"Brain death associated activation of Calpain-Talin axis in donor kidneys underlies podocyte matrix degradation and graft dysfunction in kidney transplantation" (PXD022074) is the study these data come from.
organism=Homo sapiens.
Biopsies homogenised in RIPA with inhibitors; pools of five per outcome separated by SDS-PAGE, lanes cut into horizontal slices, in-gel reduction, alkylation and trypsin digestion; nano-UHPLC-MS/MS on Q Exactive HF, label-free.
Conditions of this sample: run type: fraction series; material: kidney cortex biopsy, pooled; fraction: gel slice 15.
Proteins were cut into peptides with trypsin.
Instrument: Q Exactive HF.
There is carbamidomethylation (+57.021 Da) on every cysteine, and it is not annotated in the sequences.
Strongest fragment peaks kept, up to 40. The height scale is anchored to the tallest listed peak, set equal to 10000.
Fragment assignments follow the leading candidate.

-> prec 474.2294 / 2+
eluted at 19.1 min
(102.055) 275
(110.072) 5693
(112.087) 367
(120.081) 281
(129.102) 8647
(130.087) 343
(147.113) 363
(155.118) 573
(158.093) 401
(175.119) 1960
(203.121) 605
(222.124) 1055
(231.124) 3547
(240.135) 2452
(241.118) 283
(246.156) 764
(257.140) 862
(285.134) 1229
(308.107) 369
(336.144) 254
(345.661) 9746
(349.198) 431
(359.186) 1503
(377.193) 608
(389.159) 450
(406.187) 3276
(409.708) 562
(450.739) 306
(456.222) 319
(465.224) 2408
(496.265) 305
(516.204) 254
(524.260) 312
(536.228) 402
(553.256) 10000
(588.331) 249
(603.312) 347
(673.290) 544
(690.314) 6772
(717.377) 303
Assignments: y4 at 553.256, y5^2 at 345.661, y5 at 690.314, H immonium at 110.072, y3 at 406.187, b2-H2O at 240.135, p-H2O^2 at 465.224, y1 at 175.119, internal HF at 285.134, internal HF-CO at 257.140, y2 at 246.156, b3-H2O at 377.193, y6^2 at 409.708, y5-NH3 at 673.290, y3-NH3 at 389.159, y4-NH3 at 536.228, y1-NH3 at 158.093, internal FC at 308.107, R-NH3 immonium at 112.087, b4-H2O at 524.260, b2-NH3 at 241.118, F immonium at 120.081, a1 at 102.055, internal HFCA at 516.204
Proposed sequence: EKHFCAR
Confidence: 99%
PTMs: only the fixed ones
Molecular formula: C40H62N14O11S
Intensity explained: 72%
Cleavages seen: 6 of 6
Protein: Galactose mutarotase (GALM, Q96C23)
Location: 253-259
Protein's organism: Homo sapiens
Order not shown by the fragments: none